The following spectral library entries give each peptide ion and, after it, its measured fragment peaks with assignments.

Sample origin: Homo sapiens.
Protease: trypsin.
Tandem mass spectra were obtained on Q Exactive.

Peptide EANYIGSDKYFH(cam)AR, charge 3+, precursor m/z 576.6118
102.056 22 a1; 129.102 86; 136.076 91 immonium Y; 147.113 9; 155.082 41;
173.092 47 a2; 175.119 13 y1; 183.077 44 b2-H2O; 186.088 8 internal AN; 201.087 21 b2;
202.108 8; 217.647 6; 217.674 6; 222.123 6; 226.118 12;
233.092 10; 239.150 10; 240.134 21; 244.130 12 internal DK; 246.156 6 y2;
248.160 9; 249.160 18; 250.119 35 internal NY-CO; 252.099 5; 278.114 19 internal NY;
297.120 100 b3-H2O; 315.131 17 b3; 361.243 9; 370.172 5; 373.173 6 internal IGSD;
388.183 5 internal GSDK; 391.195 7 internal NYI; 415.160 13; 431.218 7 y6-NH3++; 432.187 37;
439.735 15 y6++; 440.236 17 y3; 450.198 5 a4; 460.182 24 b4-H2O; 478.191 5 b4;
497.248 6 y7++; 528.245 20; 540.766 7 y8++; 551.245 8; 559.302 5;
560.270 17 y9-H2O++; 569.276 88 y9++; 569.653 10; 587.305 43 y4; 620.343 5;
620.844 11; 625.818 50 y10++; 685.370 6; 707.350 20 y11++; 708.338 6;
709.320 6; 734.900 13; 750.368 62 y5; 764.371 11 y12++; 798.380 5;
878.465 14 y6; 911.469 8; 993.483 5 y7; 1137.544 19 y9
Conf.: 0.90

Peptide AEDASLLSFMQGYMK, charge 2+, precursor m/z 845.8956
101.071 10 immonium Q; 102.055 14 immonium E; 104.053 7 immonium M; 120.081 21 immonium F; 129.102 32 y1-H2O;
130.066 7; 130.086 18 y1-NH3; 136.076 17 immonium Y; 147.113 36 y1; 155.081 20;
159.076 7 internal AS; 159.092 10; 169.134 11; 173.092 43 a2; 173.128 18;
183.113 7; 187.072 10 internal DA; 187.108 7; 201.087 62 b2; 201.121 17;
218.419 16; 227.104 8; 230.114 9; 235.144 11; 237.123 14;
245.076 12 internal ED; 254.149 22 internal ASL-H2O; 256.093 15 internal DAS-H2O; 272.160 10 internal ASL; 274.103 18 internal DAS;
278.153 25 y2; 298.103 10 b3-H2O; 316.114 95 b3; 316.150 5; 327.129 7;
349.150 7 internal QGY; 359.154 13; 367.125 7; 369.177 16; 378.166 7;
385.133 17; 387.145 15; 441.215 10 y3; 455.212 10; 456.168 13 b5-H2O;
474.181 15 b5; 480.207 8; 481.196 7; 498.232 59 y4; 524.234 9;
542.254 7; 569.255 17 b6-H2O; 587.265 14 b6; 609.269 13 y5-NH3; 626.295 20 y5;
640.371 7; 697.401 20; 757.336 31 y6; 900.376 6; 904.406 33 y7;
991.437 100 y8; 1104.521 64 y9; 1217.607 24 y10; 1304.640 23 y11
Conf.: 0.99